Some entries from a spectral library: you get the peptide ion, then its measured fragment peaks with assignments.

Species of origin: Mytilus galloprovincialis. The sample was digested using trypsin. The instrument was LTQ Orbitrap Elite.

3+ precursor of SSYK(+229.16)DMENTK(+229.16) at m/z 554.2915
BEGIN PEAKS
102.054/5 (immonium E)
104.052/4 (immonium M)
136.075/38 (immonium Y)
147.076/10 (a2)
157.061/2 (b2-18)
171.077/3
175.072/5 (b2)
175.119/1
176.159/4
185.092/4
188.159/3
213.087/3
219.080/4
223.108/7
230.170/54 (cleaved tag)
233.095/2
251.247/12
253.254/17
257.255/18
257.268/20
259.262/21
259.274/100
313.244/3
330.270/8
376.275/22 (y1)
386.260/9
402.254/2
459.313/2 (y2-18)
473.292/15
477.323/17 (y2)
487.308/2
490.319/5
501.286/2
508.259/3
521.328/5
543.321/2
547.255/2
560.394/2
574.339/5 (y3-17)
591.366/20 (y3)
593.845/2
601.387/4
602.337/2
608.361/3 (internal SYK(+229.16))
636.355/24 (internal YK(+229.16)D)
653.382/4
667.398/2 (a4)
695.392/5 (b4)
702.398/4 (y4-18)
703.383/3 (y4-17)
705.377/2
720.409/12 (y4)
723.388/7 (internal SYK(+229.16)D)
733.373/2 (internal K(+229.16)DME)
810.419/14 (b5)
851.451/2 (y5)
947.541/2
948.533/4
950.525/3
951.541/3
952.529/3
966.471/2 (y6)
1105.666/8
1106.641/3
END PEAKS
Estimated probability: 0.99